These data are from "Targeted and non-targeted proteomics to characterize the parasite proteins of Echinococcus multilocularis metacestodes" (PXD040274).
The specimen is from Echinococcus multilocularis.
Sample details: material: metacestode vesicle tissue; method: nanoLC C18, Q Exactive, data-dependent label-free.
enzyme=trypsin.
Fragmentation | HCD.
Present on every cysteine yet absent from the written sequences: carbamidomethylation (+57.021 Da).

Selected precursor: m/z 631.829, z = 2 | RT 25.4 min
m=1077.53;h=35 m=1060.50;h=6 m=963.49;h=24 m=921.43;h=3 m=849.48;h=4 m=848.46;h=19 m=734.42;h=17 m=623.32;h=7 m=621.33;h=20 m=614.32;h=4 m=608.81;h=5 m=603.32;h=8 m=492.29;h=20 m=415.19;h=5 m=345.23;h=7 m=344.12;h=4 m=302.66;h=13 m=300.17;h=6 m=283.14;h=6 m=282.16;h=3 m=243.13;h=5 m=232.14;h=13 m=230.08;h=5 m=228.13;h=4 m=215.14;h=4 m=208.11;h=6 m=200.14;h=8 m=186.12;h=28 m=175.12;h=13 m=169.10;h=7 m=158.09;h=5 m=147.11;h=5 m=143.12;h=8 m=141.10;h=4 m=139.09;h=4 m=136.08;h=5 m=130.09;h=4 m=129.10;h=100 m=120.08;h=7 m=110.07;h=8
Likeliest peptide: GKNDNLEFLGR - 99%
PTMs: none; Molecular formula: C54H87N17O18; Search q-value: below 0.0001; From protein: Voltage dependent anion channel protein 2 (EmuJ_000297500, A0A068Y073); Organism: Echinococcus multilocularis
Fragment assignments:
mz,ion
175.12,y1
232.14,y2
345.23,y3
492.29,y4
621.33,y5
734.42,y6
848.46,y7
963.49,y8
1077.53,y9
603.32,y10 2+
186.12,b2
300.17,b3
415.19,b4
158.09,y1-NH3
302.66,y5-NH3 2+
1060.50,y9-NH3
169.10,b2-NH3
282.16,b3-H2O
283.14,b3-NH3
623.32,prec-NH3 2+
200.14,internal NL-CO
215.14,internal LE-CO
228.13,internal NL
230.08,internal ND
243.13,internal LE
344.12,internal NDN
120.08,imm. F